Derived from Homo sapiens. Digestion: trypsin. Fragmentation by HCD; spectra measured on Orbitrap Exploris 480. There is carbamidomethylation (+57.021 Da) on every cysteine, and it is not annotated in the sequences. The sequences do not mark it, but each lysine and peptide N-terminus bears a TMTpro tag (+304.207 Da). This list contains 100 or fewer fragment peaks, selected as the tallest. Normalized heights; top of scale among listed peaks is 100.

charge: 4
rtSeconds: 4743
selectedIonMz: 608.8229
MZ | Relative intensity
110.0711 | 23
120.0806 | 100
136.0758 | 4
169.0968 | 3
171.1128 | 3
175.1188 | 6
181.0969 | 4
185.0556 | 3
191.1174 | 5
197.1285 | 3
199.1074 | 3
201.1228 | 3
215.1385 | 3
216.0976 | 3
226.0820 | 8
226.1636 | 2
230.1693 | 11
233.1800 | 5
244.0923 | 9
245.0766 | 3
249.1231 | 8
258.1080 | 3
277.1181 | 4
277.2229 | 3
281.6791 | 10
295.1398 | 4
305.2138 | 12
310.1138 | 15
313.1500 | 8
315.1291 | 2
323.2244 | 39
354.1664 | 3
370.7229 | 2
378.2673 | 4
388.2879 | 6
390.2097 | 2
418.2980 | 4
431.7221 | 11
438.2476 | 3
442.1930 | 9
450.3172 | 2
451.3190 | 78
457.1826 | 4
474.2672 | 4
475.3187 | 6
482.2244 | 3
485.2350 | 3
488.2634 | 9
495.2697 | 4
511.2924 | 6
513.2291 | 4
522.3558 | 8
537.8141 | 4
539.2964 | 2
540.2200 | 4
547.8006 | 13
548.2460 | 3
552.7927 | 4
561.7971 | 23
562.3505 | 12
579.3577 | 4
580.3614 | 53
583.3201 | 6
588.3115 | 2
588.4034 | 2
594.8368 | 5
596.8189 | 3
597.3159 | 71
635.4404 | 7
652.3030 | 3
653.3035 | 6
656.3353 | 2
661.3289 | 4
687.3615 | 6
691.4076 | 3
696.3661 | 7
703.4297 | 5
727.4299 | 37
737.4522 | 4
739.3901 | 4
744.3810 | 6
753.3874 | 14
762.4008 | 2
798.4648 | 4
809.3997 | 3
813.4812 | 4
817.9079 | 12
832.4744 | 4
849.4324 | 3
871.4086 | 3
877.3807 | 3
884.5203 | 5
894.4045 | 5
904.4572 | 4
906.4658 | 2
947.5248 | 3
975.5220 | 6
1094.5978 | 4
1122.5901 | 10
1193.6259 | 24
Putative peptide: DGHFTLFAPTNEAFEK
Match confidence: 99%
Other contenders: none found
Modifications: only the fixed ones
Bond coverage: 10 of 15
Protein match: Periostin (POSTN, Q15063)
Position in protein: 266-281
Species: Homo sapiens
Neutral mass: 2431.262 Da
Interpreted peaks: 120.0806 [imm(F)], 451.3190 [y1], 597.3159 [b8++], 580.3614 [y2], 727.4299 [y3], 1193.6259 [b8], 561.7971 [b7++], 110.0711 [imm(H)], 753.3874 [b11++], 817.9079 [b12++], 562.3505 [y2-H2O], 305.2138 [cleaved tag], 431.7221 [b5++], 281.6791 [y2-H2O++], 1122.5901 [b7], 442.1930 [int PTNE], 244.0923 [int NE], 488.2634 [b6++], 313.1500 [int PTN], 226.0820 [int NE-H2O], 249.1231 [int FT], 696.3661 [b10++], 687.3615 [b10-H2O++], 975.5220 [b6], 744.3810 [b11-H2O++], 798.4648 [y4], 181.0969 [int PT-H2O], 277.1181 [int FE], 295.1398 [int PTN-H2O], 552.7927 [b7-H2O++], 513.2291 [int PTNEA], 1094.5978 [a7], 947.5248 [a6], 809.3997 [b12-NH3++], 171.1128 [int PT-CO], 215.1385 [int TL], 199.1074 [int PT], 197.1285 [int TL-H2O], 216.0976 [int TN], 169.0968 [int AP], 315.1291 [int NEA], 226.1636 [y1++], 588.3115 [b8-H2O++]
Looks chimeric with: GLIDEVNQDFTNR, 3+, precursor 608.98. Ions: 175.1188 [y1], 390.2097 [y3], 475.3187 [b2], 588.4034 [b3], 652.3030 [y5], 703.4297 [b4], 832.4744 [b5], 894.4045 [y7]